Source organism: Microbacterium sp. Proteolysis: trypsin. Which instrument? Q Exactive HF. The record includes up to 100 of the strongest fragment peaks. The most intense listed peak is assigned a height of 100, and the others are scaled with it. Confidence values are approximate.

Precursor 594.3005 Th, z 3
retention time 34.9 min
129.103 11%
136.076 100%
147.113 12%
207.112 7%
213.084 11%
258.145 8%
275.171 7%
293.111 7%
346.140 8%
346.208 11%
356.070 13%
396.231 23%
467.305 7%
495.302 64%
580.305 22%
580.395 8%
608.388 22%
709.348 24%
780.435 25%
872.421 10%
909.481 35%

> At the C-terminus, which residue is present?
Lysine, i.e. K.

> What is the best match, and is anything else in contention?
1. RPAAVLGDEYEYAAQK (0.99)

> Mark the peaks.
147.113 → y1 +K
275.171 → y2 +Q
346.208 → y3 +A
580.305 → y5 +YA
709.348 → y6 +E
872.421 → y7 +Y
396.231 → b4
495.302 → b5 +V
608.388 → b6 +L
780.435 → b8 +GD
909.481 → b9 +E
129.103 → y1-18
258.145 → y2-17
467.305 → a5
580.395 → a6
293.111 → int(EY)
136.076 → imm Y

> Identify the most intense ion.
What appears at m/z 136.076 is imm Y, namely the immonium ion of tyrosine.